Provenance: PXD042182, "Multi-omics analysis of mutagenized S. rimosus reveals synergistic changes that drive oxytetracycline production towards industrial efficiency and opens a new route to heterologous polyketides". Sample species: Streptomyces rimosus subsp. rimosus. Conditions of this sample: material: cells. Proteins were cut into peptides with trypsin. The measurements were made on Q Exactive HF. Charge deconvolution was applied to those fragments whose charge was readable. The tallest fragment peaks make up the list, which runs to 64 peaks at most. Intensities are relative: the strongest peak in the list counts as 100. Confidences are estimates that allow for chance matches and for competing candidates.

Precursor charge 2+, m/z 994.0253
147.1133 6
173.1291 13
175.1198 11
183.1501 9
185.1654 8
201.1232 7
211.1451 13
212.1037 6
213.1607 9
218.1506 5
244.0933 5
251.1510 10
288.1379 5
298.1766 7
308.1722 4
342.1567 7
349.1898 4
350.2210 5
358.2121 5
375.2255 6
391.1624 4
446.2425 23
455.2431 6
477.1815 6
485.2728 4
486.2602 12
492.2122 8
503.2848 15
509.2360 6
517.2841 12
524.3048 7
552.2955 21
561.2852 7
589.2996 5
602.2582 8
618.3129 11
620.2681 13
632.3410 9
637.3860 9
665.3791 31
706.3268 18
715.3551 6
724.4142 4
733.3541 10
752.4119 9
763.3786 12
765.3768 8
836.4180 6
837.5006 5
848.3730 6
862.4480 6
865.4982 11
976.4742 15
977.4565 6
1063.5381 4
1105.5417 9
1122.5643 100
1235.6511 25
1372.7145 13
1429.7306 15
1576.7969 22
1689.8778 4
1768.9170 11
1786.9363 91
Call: SIPLFGHLPYVMGEGNKK, confident
Modified residues: none | Theoretical neutral mass: 1986.0397 Da | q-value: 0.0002 | Protein's organism: Streptomyces rimosus | Precursor neutral mass: 1986.036 Da
Matched peaks: 1122.5643 y10 | 1786.9363 y16 | 665.3791 int. PLFGHL | 1235.6511 y11 | 1576.7969 y14 | 552.2955 int. PLFGH | 1429.7306 y13 | 211.1451 int. IP | 173.1291 a2 | 1372.7145 y12 | 763.3786 y7 | 865.4982 b8 | 1768.9170 y16-H2O | 251.1510 int. HL | 632.3410 y6 | 1105.5417 y10-NH3 | 752.4119 b7 | 183.1501 int. IP-CO | 201.1232 b2 | 342.1567 int. FGH | 298.1766 b3 | 147.1133 y1 | 862.4480 y8 | 455.2431 int. LFGH | 288.1379 int. VMG | 837.5006 a8 | 358.2121 int. PLF | 244.0933 int. GEG | 1689.8778 y15 | 724.4142 a7 | 308.1722 int. GHL